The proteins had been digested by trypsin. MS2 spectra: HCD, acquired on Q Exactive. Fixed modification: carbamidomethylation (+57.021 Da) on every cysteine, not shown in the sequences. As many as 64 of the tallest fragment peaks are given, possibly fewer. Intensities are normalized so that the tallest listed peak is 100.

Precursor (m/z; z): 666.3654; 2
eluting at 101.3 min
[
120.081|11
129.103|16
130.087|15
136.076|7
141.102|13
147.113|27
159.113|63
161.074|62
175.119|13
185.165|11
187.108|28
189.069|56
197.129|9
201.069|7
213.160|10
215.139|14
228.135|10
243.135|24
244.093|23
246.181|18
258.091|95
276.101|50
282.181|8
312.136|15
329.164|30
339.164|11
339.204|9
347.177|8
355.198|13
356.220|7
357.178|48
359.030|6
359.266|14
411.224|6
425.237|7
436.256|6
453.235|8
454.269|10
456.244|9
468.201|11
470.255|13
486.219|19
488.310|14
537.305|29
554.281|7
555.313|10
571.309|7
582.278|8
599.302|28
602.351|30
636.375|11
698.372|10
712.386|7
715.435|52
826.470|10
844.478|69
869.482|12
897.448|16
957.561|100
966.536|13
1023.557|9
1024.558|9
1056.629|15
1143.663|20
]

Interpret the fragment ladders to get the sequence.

With m/z 666.3654 and charge 2+, the precursor has a neutral mass of 1330.716 Da.

With water plus a proton (19.018) as the starting point, the y ladder from the C-terminus reads:
y1 147.113: +128.095 = K
y2 246.181: +99.068 = V
y3 359.266: +113.085 = L/I
y4 488.310: +129.044 = E
y5 602.351: +114.041 = N
y6 715.435: +113.084 = L/I
y7 844.478: +129.043 = E
y8 957.561: +113.083 = L/I
y9 1056.629: +99.068 = V
y10 1143.663: +87.034 = S
Subtract the last y ion from the whole peptide (MH+): 188.06 = a gap that fits G + M, or S + T (order open)

b series from the N-terminal end, starting value H+ (1.007):
b2 189.069: +188.062 = a gap that fits G + M, or S + T (order open)
b3 276.101: +87.032 = S

Result: [188.062 Da]SVLELNELVK, incomplete where a mass is shown. L = Leu or Ile.

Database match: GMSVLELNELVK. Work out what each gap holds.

188.062 Da is GM, whose residues add up to 188.062.
Whole peptide: calculated 1330.717 Da, measured 1330.716.

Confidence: confident, 99%
Fragment matches: 957.561 is y8 | 258.091 is b3-H2O | 844.478 is y7 | 159.113 is internal SV-CO | 161.074 is a2 | 189.069 is b2 | 715.435 is y6 | 276.101 is b3 | 357.178 is internal ELN | 602.351 is y5 | 187.108 is internal SV | 147.113 is y1 | 243.135 is internal LE | 244.093 is internal NE | 1143.663 is y10 | 486.219 is internal ELNE | 246.181 is y2 | 129.103 is y1-H2O | 130.087 is y1-NH3 | 1056.629 is y9 | 359.266 is y3 | 215.139 is internal LE-CO | 488.310 is y4 | 185.165 is internal VL-CO | 339.164 is internal ELN-H2O | 213.160 is internal VL | 826.470 is y7-H2O | 228.135 is internal LN | 456.244 is internal NELV | 356.220 is internal LEL